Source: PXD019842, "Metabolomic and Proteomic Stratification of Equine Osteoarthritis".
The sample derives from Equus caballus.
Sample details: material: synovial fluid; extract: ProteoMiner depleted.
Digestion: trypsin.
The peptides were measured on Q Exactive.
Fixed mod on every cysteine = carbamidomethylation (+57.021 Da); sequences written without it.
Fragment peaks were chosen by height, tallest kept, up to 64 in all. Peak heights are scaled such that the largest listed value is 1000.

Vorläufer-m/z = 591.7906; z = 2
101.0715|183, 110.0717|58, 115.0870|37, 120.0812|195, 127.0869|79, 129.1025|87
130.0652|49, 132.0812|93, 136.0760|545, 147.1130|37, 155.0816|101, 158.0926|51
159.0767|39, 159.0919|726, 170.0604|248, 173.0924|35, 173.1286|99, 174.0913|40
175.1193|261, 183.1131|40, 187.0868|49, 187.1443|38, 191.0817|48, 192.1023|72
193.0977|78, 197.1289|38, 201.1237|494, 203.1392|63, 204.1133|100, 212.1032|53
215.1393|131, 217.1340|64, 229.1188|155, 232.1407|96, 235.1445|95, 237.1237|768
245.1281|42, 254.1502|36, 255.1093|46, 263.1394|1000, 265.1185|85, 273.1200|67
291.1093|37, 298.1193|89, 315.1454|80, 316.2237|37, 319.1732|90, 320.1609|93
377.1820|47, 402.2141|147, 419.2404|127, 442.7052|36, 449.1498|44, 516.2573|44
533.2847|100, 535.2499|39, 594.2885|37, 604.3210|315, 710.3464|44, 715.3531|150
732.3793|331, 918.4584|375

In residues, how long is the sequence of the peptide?
9 residues long.

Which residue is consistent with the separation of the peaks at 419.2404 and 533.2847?
That is a gap of 114.0443, so it matches asparagine (N) (residue mass 114.0429).

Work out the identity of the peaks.
imm(Q) (101.0715); imm(F) (120.0812); imm(Y) (136.0760); y1-NH3+ (158.0926); imm(W) (159.0919); y1+ (175.1193); NP internal (212.1032); PF-CO internal (217.1340); a2+ (237.1237); PF internal (245.1281); b2+ (265.1185); WQ internal (315.1454); y3-NH3+ (402.2141); y3+ (419.2404); y4-NH3+ (516.2573); y4+ (533.2847); y5+ (604.3210); y6-NH3+ (715.3531); y6+ (732.3793); y7+ (918.4584)

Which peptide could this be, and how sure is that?
TYWQANPFR (prob. 0.99)

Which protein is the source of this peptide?
Cartilage oligomeric matrix protein (COMP, F6U3D3), residues 624 to 632.

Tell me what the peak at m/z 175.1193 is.
The ion y1+ gives the peak at m/z 175.1193; it corresponds to the last residue (R), charge 1+.

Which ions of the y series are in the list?
y1, y3, y4, y5, y6 and y7.